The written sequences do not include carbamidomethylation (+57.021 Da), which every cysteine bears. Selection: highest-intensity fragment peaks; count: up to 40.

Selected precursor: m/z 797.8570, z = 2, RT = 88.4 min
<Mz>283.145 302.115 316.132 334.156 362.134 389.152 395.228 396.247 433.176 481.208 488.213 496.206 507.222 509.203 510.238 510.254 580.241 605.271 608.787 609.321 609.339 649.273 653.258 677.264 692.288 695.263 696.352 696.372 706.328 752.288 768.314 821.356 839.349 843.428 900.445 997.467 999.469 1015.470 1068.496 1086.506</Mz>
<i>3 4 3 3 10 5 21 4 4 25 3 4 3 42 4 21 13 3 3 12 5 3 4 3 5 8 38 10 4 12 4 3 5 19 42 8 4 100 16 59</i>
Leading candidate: [Gln->pyro-Glu]-QSYFADGFSVDFTK [firm]
PTMs: cyclisation to pyroglutamate on the N-terminus; Calculated mass: 1593.6987 Da; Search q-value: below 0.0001; Protein: Thyroxine-binding globulin (LOC116065880, A0A8C9YIC8)
Interpreted peaks: 362.134 = b3; 395.228 = y3; 481.208 = a4; 509.203 = b4; 510.254 = y4; 580.241 = b5; 609.321 = y5; 695.263 = b6; 696.352 = y6; 752.288 = b7; 843.428 = y7; 900.445 = y8; 997.467 = y9-18; 1015.470 = y9; 1068.496 = y10-18; 1086.506 = y10

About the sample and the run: The protease used was trypsin. Mass spectrometer used: timsTOF Pro.